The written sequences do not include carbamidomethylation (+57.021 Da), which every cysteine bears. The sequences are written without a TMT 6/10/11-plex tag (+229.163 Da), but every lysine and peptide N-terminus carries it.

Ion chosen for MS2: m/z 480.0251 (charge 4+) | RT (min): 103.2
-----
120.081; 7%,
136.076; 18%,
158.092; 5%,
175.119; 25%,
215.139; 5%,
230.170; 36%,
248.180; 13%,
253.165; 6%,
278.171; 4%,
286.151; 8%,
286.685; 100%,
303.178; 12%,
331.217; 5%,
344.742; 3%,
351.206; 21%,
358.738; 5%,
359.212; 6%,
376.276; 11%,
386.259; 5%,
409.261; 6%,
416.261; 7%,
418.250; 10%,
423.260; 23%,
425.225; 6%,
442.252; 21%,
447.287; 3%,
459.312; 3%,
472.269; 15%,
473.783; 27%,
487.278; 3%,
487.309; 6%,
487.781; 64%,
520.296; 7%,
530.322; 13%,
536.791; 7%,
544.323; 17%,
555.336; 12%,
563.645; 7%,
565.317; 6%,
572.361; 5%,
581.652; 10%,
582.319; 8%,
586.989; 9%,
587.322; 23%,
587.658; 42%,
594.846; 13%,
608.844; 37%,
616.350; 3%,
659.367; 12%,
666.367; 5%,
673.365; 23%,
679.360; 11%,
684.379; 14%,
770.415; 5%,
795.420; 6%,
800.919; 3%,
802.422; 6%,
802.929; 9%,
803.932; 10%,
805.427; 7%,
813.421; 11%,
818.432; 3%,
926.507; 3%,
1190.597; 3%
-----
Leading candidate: EKEELEEIRQR
Match probability: 0.99
Protein match: RNA-binding protein 25 (RBM25, P49756)
Species: Homo sapiens
Observed mass: 1916.071 Da
Residues the ladder does not order: I8-R9
Ion assignments:
- 158.092: y1-NH3
- 175.119: y1
- 230.170: intact tag
- 278.171: y4-NH3 2+
- 286.151: y2-NH3
- 286.685: y4 2+
- 303.178: y2
- 331.217: a1
- 351.206: y5 2+
- 358.738: b2 2+
- 359.212: b1
- 423.260: b3 2+
- 442.252: y3-NH3
- 459.312: internal-KE-CO
- 472.269: y7 2+
- 487.309: internal-KE
- 487.781: b4 2+
- 520.296: y10 3+
- 536.791: y8 2+
- 544.323: b5 2+
- 555.336: y4-NH3
- 572.361: y4
- 608.844: b6 2+
- 616.350: internal-KEE
- 673.365: b7 2+
- 684.379: y5-NH3
- 813.421: y6-NH3
- 926.507: y7-NH3

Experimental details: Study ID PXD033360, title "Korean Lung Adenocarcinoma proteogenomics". In terms of species, the sample is from Homo sapiens. Protease: trypsin. How were the spectra acquired? On Q Exactive, using HCD.